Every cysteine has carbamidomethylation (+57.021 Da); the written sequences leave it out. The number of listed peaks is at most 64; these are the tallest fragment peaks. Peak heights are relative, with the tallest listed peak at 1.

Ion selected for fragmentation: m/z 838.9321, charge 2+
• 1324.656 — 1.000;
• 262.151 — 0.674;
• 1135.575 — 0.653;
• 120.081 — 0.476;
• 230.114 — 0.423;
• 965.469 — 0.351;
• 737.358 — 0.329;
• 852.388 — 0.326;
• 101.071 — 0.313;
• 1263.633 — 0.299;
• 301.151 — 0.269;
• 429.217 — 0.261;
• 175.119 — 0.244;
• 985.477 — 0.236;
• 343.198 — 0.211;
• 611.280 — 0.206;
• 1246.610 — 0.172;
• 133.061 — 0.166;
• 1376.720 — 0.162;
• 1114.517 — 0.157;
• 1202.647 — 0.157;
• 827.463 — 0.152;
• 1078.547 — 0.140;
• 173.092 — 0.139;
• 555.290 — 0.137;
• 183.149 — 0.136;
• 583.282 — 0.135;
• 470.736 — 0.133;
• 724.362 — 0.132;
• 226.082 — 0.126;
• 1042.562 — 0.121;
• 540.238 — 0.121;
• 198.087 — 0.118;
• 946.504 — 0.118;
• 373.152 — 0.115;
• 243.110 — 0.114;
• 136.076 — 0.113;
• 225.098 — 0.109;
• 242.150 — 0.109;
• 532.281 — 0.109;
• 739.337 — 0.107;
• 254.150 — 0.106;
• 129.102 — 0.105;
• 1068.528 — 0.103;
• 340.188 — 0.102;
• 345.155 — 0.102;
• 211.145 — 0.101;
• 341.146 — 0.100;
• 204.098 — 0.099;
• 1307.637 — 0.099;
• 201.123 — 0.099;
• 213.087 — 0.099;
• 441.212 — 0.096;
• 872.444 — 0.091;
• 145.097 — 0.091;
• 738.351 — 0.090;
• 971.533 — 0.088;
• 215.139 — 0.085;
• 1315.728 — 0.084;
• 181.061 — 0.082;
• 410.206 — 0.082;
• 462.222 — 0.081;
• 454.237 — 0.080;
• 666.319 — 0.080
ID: TAQLQGLIDASQFER
Probability correct: 99%
Calculated mass: 1675.8529 Da; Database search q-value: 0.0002; Source protein: 3-dehydroquinate synthase (aroB, Q9KNV2); Location: 277-291; Precursor neutral mass: 1675.850 Da; Order taken from the database: T1-A2, S11-E14
Explained peaks: 175.119 (y1), 666.319 (y5), 737.358 (y6), 852.388 (y7), 965.469 (y8), 1078.547 (y9), 1135.575 (y10), 1263.633 (y11), 1376.720 (y12), 173.092 (b2), 301.151 (b3), 1246.610 (y11-NH3), 145.097 (a2), 101.071 (immonium Q), 120.081 (immonium F)

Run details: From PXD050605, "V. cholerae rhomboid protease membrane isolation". Sampled organism(s): Vibrio cholerae O1 biovar El Tor str. N16961. Membrane fractions of Vibrio cholerae wild type, a glpG deletion mutant and an rssP insertion mutant were compared by label-free proteomics. The aim was to find proteins that need the rhomboid proteases GlpG or RssP for membrane localization. Recorded for this sample: strain: N16961; material: membrane fraction; fraction: gel band 10. The digest was prepared with trypsin. The mass spectrometer was Orbitrap Fusion Lumos.